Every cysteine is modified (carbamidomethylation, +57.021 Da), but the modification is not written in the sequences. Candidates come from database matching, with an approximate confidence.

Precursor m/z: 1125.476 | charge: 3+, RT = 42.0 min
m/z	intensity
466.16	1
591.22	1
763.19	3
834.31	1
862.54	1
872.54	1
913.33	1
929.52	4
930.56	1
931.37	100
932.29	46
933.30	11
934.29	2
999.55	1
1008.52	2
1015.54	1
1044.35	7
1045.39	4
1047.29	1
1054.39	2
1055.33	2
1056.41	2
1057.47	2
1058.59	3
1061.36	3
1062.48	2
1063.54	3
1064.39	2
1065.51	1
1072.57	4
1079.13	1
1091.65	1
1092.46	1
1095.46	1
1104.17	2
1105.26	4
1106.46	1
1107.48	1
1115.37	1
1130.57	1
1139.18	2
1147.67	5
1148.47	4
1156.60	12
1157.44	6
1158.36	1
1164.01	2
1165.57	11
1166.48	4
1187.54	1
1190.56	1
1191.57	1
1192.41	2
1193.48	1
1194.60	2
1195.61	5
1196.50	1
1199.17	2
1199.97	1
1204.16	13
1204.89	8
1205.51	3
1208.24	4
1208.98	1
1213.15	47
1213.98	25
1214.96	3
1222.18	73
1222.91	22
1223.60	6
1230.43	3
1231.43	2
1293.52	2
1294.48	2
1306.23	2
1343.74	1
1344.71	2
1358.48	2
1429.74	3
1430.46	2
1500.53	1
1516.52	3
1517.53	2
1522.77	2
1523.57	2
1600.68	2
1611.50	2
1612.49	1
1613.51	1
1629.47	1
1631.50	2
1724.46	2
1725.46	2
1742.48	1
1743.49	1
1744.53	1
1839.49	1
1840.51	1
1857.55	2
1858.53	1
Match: EAEGEGNTGSDHQSTELDGTQDAIPAGDESEAR as its M+1 isotope, 0.90
Formula: C132H205N41O63; Theoretical neutral mass: 3372.4098 Da; Bonds covered: 8 of 32; Order not shown by the fragments: E1-A2, E3-E5, G6-L17, G19-Q21, D22-A23, P25-A26, G27-R33
Marked peaks:
ion	m/z
y(9)	931.37
b(24)^2+	1222.18
b(23)-H2O^2+	1156.60
b(23)^2+	1165.57
y(10)	1044.35
y(10) iso1	1045.39
b(18)^2+	929.52
b(21)^2+	1072.57
y(31)^3+	1058.59
y(7)	763.19
y(12)	1230.43
b(21)-H2O^2+	1063.54
y(28)^2+	1429.74
y(15)	1516.52
b(26)^2+	1306.23
y(16)	1631.50
y(15) iso1	1517.53
y(12) iso1	1231.43

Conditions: Digestion enzyme: trypsin. The experiment used CID for fragmentation. Fragment tolerance: 0.5 m/z.